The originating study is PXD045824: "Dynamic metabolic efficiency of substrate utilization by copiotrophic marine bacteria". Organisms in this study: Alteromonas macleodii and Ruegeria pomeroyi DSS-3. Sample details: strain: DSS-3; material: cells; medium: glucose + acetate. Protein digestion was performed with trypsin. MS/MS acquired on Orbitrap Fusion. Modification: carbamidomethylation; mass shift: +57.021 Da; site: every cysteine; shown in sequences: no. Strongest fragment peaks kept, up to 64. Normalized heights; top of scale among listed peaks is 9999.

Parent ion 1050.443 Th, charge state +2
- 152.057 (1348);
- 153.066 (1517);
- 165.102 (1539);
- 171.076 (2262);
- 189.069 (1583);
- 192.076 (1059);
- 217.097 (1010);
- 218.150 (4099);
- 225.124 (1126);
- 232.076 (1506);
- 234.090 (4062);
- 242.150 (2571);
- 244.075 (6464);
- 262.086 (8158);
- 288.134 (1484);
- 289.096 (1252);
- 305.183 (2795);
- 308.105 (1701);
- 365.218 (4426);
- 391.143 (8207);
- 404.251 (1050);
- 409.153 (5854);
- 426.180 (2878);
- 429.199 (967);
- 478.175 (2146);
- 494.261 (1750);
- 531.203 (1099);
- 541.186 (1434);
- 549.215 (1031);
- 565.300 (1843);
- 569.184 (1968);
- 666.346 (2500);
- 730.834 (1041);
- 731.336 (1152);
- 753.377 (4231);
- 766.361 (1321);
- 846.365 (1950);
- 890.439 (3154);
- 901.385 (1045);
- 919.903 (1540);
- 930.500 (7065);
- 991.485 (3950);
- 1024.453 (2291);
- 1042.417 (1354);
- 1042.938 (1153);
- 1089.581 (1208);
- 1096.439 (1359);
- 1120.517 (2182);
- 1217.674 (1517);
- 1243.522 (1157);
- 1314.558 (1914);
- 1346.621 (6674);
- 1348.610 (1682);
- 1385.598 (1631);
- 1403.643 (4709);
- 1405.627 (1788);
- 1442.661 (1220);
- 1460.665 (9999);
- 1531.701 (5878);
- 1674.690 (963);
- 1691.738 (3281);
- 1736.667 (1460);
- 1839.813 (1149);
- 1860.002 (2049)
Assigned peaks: 218.15 y2+, 232.08 int(CA), 234.09 a2+, 244.08 b2-H2O+, 262.09 b2+, 289.10 int(CAG), 308.11 int(FC), 365.22 y3+, 391.14 b3-H2O+, 409.15 b3+, 494.26 y4+, 541.19 a4+, 565.30 y5+, 569.18 b4+, 666.35 y6+, 730.83 y14++, 731.34 y14++ 13C, 753.38 y7+, 766.36 y15++, 846.37 y16++, 890.44 y8+, 919.90 y17++, 991.49 y9+, 1120.52 y10+, 1346.62 y12+, 1403.64 y13+, 1442.66 y14-H2O+, 1460.67 y14+, 1531.70 y15+, 1691.74 y16+
Possible sequences:
1. CTFCAGGPEETHSTAEFAK, 99%
Formula: C88H130N24O32S2; Matched intensity: 65%; Cleavages seen: 15 of 18; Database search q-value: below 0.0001; Source protein: Formate dehydrogenase, iron-sulfur subunit, putative (SPO1795, Q5LSH3); Taxon: Ruegeria pomeroyi; Neutral mass: 2098.871 Da; Order not shown by the fragments: C1-T2, P8-E9, A18-K19